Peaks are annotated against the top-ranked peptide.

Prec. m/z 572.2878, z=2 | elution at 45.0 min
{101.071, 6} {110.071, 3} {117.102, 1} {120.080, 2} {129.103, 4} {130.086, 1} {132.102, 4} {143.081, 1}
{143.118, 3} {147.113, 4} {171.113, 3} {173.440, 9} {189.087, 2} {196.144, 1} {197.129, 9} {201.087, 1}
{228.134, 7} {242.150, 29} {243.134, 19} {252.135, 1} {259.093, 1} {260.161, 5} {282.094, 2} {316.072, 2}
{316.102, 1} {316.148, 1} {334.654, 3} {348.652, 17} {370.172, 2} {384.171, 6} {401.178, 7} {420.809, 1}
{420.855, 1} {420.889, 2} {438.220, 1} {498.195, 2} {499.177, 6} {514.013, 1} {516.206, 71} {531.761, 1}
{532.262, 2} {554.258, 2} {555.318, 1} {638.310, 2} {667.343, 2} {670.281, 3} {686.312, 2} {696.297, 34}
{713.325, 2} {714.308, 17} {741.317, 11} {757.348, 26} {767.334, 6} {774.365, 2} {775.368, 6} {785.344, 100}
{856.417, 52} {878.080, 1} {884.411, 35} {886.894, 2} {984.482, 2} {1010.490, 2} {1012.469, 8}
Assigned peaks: 785.34 [b7], 516.21 [b4], 856.42 [a8], 884.41 [b8], 696.30 [b6-H2O], 242.15 [y2-H2O], 757.35 [a7], 243.13 [y2-NH3], 348.65 [b6-H2O^2+], 714.31 [b6], 1012.47 [b9], 401.18 [b3], 228.13 [int. VQ], 101.07 [Imm-Q], 384.17 [b7-H2O^2+], 767.33 [b7-H2O], 499.18 [b4-NH3], 260.16 [y2], 132.10 [y1], 171.11 [int. AV], 143.12 [int. AV-CO], 498.20 [b4-H2O], 686.31 [a6]
Top hit: REDDPTAVQI
Assignment confidence: 99%
Modifications: none
Calculated monoisotopic mass: 1142.5568 Da
Error: +3.7 ppm
Share of listed intensity explained: 82%
Cleavages seen: 6 of 9
From protein: Phosphatidylinositol phosphatase PTPRQ (PTPRQ, Q9UMZ3)
Position in protein: 1725-1734
Organism: Homo sapiens

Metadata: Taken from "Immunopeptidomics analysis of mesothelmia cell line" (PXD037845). The sample originates from Homo sapiens. Digestion protocol: none (no protease). Acquisition instrument: Orbitrap Fusion.